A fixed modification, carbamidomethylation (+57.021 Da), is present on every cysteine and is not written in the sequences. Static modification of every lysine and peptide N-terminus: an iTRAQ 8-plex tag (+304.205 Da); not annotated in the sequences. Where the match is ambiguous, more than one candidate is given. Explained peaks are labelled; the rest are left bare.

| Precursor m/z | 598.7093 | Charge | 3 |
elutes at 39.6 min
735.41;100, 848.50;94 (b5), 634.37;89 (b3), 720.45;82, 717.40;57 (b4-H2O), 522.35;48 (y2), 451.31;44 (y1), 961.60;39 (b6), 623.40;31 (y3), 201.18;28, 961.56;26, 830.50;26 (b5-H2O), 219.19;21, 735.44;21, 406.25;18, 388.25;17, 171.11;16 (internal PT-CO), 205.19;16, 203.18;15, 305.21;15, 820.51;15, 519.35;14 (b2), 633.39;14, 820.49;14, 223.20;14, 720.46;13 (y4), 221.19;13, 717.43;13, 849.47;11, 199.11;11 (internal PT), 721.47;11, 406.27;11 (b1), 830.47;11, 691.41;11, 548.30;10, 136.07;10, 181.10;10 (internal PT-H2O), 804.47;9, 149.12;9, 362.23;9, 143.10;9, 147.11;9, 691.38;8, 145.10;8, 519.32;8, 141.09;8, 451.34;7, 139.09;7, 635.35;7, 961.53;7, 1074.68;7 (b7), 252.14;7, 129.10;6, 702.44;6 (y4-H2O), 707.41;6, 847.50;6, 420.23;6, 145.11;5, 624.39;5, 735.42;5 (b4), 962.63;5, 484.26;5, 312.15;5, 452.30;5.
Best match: TLDTLLLPTAK
Assignment confidence: 0.99
Mods: only the fixed ones
Calculated monoisotopic mass: 1793.1124 Da
Precursor mass error: -3.5 ppm
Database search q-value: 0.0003
Source protein: IQ motif containing GTPase activating protein 2 (IQGAP2, A0ABI7Z515)
Order not fixed by the main ion series: none

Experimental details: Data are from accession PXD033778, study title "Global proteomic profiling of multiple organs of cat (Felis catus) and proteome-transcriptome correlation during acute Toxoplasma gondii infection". The sample originates from Felis catus. Sample details: time: 7 days post-infection. Protease used: trypsin. Acquired on TripleTOF 5600.